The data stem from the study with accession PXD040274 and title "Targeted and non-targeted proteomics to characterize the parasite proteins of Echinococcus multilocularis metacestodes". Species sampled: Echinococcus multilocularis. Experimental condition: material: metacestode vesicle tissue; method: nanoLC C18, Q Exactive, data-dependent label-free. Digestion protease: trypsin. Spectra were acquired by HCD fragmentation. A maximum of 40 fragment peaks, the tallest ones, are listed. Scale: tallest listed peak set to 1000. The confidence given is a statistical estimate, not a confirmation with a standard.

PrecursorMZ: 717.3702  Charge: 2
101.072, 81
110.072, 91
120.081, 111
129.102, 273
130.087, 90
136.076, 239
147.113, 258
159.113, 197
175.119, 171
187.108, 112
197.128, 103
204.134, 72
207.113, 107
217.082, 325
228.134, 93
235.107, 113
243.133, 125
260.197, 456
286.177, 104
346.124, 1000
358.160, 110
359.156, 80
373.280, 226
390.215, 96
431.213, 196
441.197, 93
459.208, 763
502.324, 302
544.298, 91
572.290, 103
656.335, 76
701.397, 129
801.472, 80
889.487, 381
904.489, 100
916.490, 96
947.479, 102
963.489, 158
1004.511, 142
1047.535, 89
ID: SVSGVDPVLQGYGR
Confidence: 90%
Formula: C62H100N18O21; Explained intensity: 19%; Protein's organism: Echinococcus multilocularis; Neutral mass: 1432.726 Da; Residues the ladder does not order: S1-V2, S3-V5, P7-G13
Explained peaks: Imm-Q 101.072, Imm-Y 136.076, a2 159.113, y1 175.119, b2 187.108, y11-NH3^2 572.290, y8 889.487, y9 1004.511